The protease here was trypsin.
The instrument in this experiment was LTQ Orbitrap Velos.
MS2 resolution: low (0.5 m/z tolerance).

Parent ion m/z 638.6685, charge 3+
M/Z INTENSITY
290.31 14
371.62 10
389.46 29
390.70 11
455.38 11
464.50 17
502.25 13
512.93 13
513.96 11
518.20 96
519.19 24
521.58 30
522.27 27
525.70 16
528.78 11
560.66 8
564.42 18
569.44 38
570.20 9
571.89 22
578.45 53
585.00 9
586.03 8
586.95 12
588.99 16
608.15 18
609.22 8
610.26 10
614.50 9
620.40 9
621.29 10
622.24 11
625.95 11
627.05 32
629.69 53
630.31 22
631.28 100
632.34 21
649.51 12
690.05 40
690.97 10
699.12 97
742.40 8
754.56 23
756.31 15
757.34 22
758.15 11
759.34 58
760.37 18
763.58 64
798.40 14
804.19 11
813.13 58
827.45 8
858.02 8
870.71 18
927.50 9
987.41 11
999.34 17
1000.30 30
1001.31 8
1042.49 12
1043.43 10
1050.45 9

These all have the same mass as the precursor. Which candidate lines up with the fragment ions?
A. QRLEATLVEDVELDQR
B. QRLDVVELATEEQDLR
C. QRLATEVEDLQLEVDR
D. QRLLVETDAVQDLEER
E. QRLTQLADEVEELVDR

Answer: C
A count of matched b and y ions gives 6 for A, 4 for B, 18 for C, 5 for D and 10 for E.

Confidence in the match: 99%
Fragment matches: b8-H2O^2 455.38 | b8^2 464.50 | y4 518.20 | y4+i 519.19 | b10-H2O^2 569.44 | b10^2 578.45 | y5 631.28 | y5+i 632.34 | b12-H2O^2 690.05 | b12^2 699.12 | y6 759.34 | y6+i 760.37 | b13^2 763.58 | b7 798.40 | b14^2 813.13 | b15^2 870.71 | b8 927.50 | y8 987.41 | b9 1042.49 | b9+i 1043.43